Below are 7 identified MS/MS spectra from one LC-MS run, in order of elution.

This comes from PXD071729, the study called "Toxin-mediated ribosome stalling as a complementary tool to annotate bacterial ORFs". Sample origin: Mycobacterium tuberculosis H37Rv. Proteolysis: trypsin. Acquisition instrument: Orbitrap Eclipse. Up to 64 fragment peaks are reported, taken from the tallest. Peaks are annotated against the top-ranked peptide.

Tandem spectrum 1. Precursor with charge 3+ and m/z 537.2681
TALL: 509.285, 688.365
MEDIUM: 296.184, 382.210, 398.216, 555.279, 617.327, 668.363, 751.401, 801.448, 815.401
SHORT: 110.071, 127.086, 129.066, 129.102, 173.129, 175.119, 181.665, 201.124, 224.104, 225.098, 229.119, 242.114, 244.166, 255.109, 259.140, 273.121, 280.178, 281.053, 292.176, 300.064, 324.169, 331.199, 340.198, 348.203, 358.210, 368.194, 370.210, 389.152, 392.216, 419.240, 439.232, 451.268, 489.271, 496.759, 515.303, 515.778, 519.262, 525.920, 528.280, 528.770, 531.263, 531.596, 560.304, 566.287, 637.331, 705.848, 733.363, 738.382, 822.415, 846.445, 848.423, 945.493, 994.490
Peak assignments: 110.071 = imm H, 175.119 = y1, 324.169 = b4-18, 451.268 = y3, 531.263 = prec-18(3+), 531.596 = prec-17(3+), 566.287 = y4, 637.331 = y5, 705.848 = y12(2+), 738.382 = y6, 848.423 = y7-18, 994.490 = y8
Best match: QAAAHHQQTADYLR
Estimated probability: 90%
Theoretical neutral mass: 1608.7757 Da

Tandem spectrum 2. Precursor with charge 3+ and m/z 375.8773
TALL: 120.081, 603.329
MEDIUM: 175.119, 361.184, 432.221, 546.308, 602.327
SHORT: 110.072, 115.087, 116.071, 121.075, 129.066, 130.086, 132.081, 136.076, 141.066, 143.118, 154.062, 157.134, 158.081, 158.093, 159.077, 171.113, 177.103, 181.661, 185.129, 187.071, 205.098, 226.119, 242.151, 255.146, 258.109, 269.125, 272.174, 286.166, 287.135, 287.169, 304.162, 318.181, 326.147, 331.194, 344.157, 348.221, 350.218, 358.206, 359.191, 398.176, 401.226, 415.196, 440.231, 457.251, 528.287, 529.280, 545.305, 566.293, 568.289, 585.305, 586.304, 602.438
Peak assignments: 110.072 = imm H, 120.081 = imm F, 158.093 = y1-17, 175.119 = y1, 255.146 = y2-17, 272.174 = y2, 350.218 = b3, 457.251 = y4, 528.287 = y5
Best match: LVHFTAGQPR
Estimated probability: 98%
Theoretical neutral mass: 1124.6091 Da
Probable second peptide in the scan: FGLAGER/2 at m/z 375.20, with 205.098 = b2, 304.162 = y2, 318.181 = b3, 361.184 = y3, 432.221 = y4, 545.305 = y5, 602.327 = y6

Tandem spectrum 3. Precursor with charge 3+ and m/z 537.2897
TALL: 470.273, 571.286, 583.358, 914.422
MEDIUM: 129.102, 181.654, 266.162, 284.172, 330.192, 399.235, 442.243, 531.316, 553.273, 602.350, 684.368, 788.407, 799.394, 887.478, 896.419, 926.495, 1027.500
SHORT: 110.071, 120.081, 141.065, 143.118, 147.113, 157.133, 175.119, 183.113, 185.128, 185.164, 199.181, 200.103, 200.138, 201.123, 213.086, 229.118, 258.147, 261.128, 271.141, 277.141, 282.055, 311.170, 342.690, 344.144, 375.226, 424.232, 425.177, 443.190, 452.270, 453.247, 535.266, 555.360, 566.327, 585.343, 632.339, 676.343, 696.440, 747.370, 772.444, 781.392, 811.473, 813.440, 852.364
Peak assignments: 110.071 = imm H, 129.102 = y1-18, 147.113 = y1, 157.133 = AI-28 internal, 183.113 = b2-17, 185.128 = AI internal, 200.103 = AQ internal, 200.138 = b2, 201.123 = LD-28 internal, 229.118 = LD internal, 266.162 = y2-18, 271.141 = AQA internal, 277.141 = y5-18(2+), 284.172 = y2, 311.170 = b3-17, 342.690 = y6(2+), 344.144 = LDD internal, 399.235 = b4, 424.232 = y4-18, 425.177 = EGTH internal, 442.243 = y4, 453.247 = b5-17, 470.273 = b5, 553.273 = y5-18, 555.360 = a6, 566.327 = b6-17, 571.286 = y5, 583.358 = b6, 684.368 = y6, 696.440 = b7, 781.392 = y7-18, 799.394 = y7, 811.473 = b8, 896.419 = y8-18, 914.422 = y8, 926.495 = b9, 1027.500 = y9
Best match: KAQAAILDDLEGTHK
Estimated probability: 99%
Theoretical neutral mass: 1608.8471 Da

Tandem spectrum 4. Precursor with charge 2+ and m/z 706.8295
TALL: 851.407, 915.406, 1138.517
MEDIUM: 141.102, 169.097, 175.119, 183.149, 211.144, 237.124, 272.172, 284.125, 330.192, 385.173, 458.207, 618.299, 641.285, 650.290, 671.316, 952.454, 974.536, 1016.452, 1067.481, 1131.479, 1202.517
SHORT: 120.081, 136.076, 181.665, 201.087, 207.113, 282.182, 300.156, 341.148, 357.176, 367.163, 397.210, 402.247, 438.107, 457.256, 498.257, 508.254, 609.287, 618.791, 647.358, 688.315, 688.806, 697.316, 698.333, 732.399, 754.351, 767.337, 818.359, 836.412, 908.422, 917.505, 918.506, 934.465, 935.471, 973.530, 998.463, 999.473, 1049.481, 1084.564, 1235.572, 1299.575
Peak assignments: 120.081 = imm F, 136.076 = imm Y, 175.119 = y1, 183.149 = a2, 211.144 = b2, 282.182 = b3, 284.125 = PAD internal, 385.173 = PADT internal, 397.210 = b4, 458.207 = y7(2+), 498.257 = b5, 508.254 = y4, 641.285 = y11-18(2+), 650.290 = y11(2+), 671.316 = y5, 754.351 = y6-64, 818.359 = y6, 851.407 = y7-64, 915.406 = y7, 952.454 = y8-64, 1016.452 = y8, 1067.481 = y9-64, 1131.479 = y9, 1138.517 = y10-64, 1202.517 = y10, 1235.572 = y11-64, 1299.575 = y11
Best match: LPADTPM[+15.9949]YGFER
Estimated probability: 99%
Theoretical neutral mass: 1411.6442 Da

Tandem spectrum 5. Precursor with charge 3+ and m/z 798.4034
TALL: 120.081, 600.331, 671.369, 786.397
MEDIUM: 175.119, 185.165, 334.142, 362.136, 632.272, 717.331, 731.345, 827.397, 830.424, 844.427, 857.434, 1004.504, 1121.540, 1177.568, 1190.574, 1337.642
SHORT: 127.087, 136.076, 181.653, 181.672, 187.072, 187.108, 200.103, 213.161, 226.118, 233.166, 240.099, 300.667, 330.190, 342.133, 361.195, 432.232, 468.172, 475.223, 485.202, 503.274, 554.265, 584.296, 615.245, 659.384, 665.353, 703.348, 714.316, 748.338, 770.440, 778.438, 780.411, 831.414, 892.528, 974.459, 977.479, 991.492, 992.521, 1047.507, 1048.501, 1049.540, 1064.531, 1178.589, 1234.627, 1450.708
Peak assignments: 120.081 = imm F, 175.119 = y1, 185.165 = a2, 187.072 = DA internal, 213.161 = b2, 300.667 = y5(2+), 334.142 = FGE internal, 361.195 = y2, 432.232 = y3, 485.202 = PSDAN internal, 503.274 = y4, 600.331 = y5, 632.272 = PSDANF internal, 671.369 = y6, 786.397 = y7, 827.397 = b8-17, 844.427 = b8, 857.434 = y8, 1004.504 = y9, 1190.574 = y11, 1337.642 = y12, 1450.708 = y13
Best match: VIPSDANFVLFGEFADAPAAWR
Estimated probability: 99%
Theoretical neutral mass: 2392.1852 Da

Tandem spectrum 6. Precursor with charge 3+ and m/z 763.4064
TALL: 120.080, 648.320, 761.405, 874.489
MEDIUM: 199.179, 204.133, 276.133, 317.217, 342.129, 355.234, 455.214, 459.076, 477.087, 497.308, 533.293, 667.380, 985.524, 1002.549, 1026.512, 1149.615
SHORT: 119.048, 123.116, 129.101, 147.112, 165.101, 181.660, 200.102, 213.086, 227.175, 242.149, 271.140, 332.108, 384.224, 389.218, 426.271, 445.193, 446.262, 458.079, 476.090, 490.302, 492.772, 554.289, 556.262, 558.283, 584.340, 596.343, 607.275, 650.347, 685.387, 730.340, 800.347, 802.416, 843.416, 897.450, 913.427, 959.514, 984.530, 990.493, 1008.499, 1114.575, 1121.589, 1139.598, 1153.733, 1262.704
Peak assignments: 120.080 = imm F, 129.101 = y1-18, 147.112 = y1, 199.179 = a2, 200.102 = QA internal, 204.133 = y2, 213.086 = PD internal, 227.175 = b2, 242.149 = IQ internal, 271.140 = QAA internal, 276.133 = FQ internal, 317.217 = y3, 332.108 = DSE internal, 342.129 = PDE internal, 355.234 = b3, 384.224 = IQAA internal, 389.218 = IFQ internal, 426.271 = b4, 445.193 = IDSE internal, 446.262 = y4, 455.214 = PDEI internal, 492.772 = y9-18(2+), 497.308 = b5, 533.293 = y5, 584.340 = b6, 648.320 = y6, 667.380 = b7-18, 685.387 = b7, 730.340 = PDEIFQ internal, 761.405 = y7, 802.416 = y14(2+), 874.489 = y8, 984.530 = y9-18, 985.524 = y9-17, 1002.549 = y9, 1008.499 = b10-18, 1026.512 = b10, 1121.589 = b11-18, 1139.598 = b11, 1149.615 = y10, 1262.704 = y11
Best match: LIQAASTPDEIFQLIDSELGK
Estimated probability: 99%
Theoretical neutral mass: 2287.1947 Da

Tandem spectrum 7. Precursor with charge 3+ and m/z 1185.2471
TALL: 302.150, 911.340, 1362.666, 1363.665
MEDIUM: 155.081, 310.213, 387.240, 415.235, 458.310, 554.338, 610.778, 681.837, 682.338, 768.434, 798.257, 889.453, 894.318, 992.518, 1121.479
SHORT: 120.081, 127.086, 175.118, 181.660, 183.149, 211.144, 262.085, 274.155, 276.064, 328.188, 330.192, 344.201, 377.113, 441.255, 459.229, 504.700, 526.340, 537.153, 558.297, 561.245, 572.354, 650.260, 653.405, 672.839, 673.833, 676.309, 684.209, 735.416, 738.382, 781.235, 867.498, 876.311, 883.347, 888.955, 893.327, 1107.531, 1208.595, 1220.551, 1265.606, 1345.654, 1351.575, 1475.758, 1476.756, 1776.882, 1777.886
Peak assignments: 120.081 = imm F, 127.086 = PG-28 internal, 155.081 = PG internal, 175.118 = y1, 183.149 = IP-28 internal, 211.144 = IP internal, 262.085 = b2, 276.064 = C[+57.0215]D internal, 302.150 = PGF internal, 310.213 = PIV internal, 328.188 = LVD internal, 344.201 = IVM internal, 377.113 = b3, 415.235 = PGFL internal, 441.255 = PIVM internal, 458.310 = y4, 459.229 = MLVD internal, 537.153 = b4, 554.338 = PIVML internal, 572.354 = y5, 653.405 = PIVMLV internal, 672.839 = y12-18(2+), 681.837 = y12(2+), 682.338 = y12(2+) isotope, 684.209 = b5, 735.416 = y6, 738.382 = y13(2+), 781.235 = b6-17, 798.257 = b6, 883.347 = a7, 888.955 = y16(2+), 889.453 = y16(2+) isotope, 893.327 = b7-18, 894.318 = b7-17, 911.340 = b7, 992.518 = y8, 1107.531 = y9, 1121.479 = b9, 1208.595 = y10, 1220.551 = b10, 1265.606 = y11, 1345.654 = y12-17, 1351.575 = b11, 1362.666 = y12, 1363.665 = y12 isotope, 1475.758 = y13, 1476.756 = y13 isotope, 1776.882 = y16, 1777.886 = y16 isotope
Best match: TC[+57.0215]DC[+57.0215]FNIPIVMLVDVPGFLPGTDQEYNGIIR
Estimated probability: 99%
Theoretical neutral mass: 3552.7091 Da